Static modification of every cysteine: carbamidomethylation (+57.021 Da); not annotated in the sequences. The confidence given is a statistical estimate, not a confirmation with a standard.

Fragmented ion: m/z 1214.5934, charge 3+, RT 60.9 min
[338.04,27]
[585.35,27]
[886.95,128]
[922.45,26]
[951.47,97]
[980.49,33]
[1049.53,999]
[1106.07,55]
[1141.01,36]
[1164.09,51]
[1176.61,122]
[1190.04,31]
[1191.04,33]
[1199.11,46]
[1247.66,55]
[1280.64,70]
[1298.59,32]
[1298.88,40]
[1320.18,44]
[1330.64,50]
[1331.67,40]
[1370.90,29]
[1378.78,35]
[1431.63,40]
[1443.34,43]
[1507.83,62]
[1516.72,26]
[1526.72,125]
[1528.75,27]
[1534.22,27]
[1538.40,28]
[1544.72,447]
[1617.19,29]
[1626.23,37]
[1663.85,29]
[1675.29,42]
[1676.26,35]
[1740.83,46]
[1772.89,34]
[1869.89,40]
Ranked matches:
1) FVLTYDDEVYADIPVEPLADEAPVYILEGEEK	probable
Modified residues: none; Share of listed intensity explained: 70%; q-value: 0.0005; Protein: Phosphoribosylformylglycinamidine synthase subunit PurL (purL, P65900); Residues: 357-388; Observed mass: 3640.758 Da; Order not shown by the fragments: F1-V9, A11-D12, P14-V15, P17-E21, P23-V24, Y25-K32
Assigned peaks: y16 2+ = 886.95 | y17 2+ = 951.47 | y8 = 980.49 | y19 2+ = 1049.53 | y20 2+ = 1106.07 | y10 = 1176.61 | y22 2+ = 1199.11 | y11 = 1247.66 | y23 2+ = 1280.64 | b11-H2O = 1298.59 | b12 = 1431.63 | a13 = 1516.72 | b13 = 1544.72 | b15 = 1740.83 | y16 = 1772.89 | b16 = 1869.89

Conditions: The sample was taken from Staphylococcus aureus. Recorded for this sample: strain: USA300 JE2; material: cells; medium: tryptic soy agar with 100 mM MgCl2; time: 24 h growth; extract: streptavidin enrichment of probe-labelled proteins. Proteolysis was carried out with trypsin. Fragmentation was carried out by CID, with LTQ Orbitrap as the instrument.